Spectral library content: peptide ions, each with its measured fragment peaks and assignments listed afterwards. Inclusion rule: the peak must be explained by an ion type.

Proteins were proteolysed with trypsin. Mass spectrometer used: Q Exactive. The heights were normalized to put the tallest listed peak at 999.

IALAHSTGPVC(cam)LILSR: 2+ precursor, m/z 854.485
• 1707.964: 189 parent
• 1594.866: 19 y15
• 1523.856: 25 y14
• 1411.761: 69 y13 13C
• 1410.748: 61 y13
• 1392.746: 20 y13-H2O
• 1339.715: 555 y12
• 1333.734: 10 b13
• 1321.707: 102 y12-H2O
• 1220.649: 12 b12
• 1202.659: 999 y11
• 1184.651: 48 y11-H2O
• 1115.626: 555 y10
• 1097.610: 33 y10-H2O
• 1014.574: 390 y9
• 957.555: 219 y8
• 761.436: 51 y6
• 751.407: 12 b8
• 676.378: 10 b7-H2O
• 601.406: 17 y5
• 593.340: 54 b6
• 575.329: 21 b6-H2O
• 506.308: 67 b5
• 488.321: 26 y4
• 478.315: 117 a5
• 393.225: 34 internal-ALAH
• 375.235: 54 y3
• 369.250: 25 b4
• 341.255: 16 a4
• 322.189: 30 internal-LAH
• 298.213: 100 b3
• 296.136: 26 internal-AHS
• 262.152: 29 y2
• 225.099: 63 internal-HS
• 209.104: 88 internal-AH
• 207.088: 26 internal-HS-H2O
• 185.129: 158 b2
• 181.109: 26 internal-AH-CO
• 175.119: 47 y1
• 157.134: 41 a2
Match confidence: very strong, 99%